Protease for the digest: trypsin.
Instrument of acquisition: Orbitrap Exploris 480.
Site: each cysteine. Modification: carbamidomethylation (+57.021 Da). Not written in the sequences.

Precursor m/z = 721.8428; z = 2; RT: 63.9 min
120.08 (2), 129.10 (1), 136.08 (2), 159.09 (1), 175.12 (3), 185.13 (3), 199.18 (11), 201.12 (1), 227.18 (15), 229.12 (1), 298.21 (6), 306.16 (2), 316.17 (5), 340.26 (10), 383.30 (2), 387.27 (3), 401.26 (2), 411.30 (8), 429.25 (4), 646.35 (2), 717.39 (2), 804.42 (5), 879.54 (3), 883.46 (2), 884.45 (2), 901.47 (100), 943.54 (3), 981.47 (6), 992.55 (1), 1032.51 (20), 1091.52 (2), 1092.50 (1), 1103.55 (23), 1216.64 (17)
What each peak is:
| m/z | ion |
|---|---|
| 981.47 | y9+ |
| 129.10 | y1-H2O+ |
| 1091.52 | y10-H2O+ |
| 1092.50 | y10-NH3+ |
| 306.16 | a2+ |
| 120.08 | Imm-F |
| 159.09 | Imm-W |
Candidates:
  WFQPMTGFTAEK	about even
Precursor neutral mass: 1441.671 Da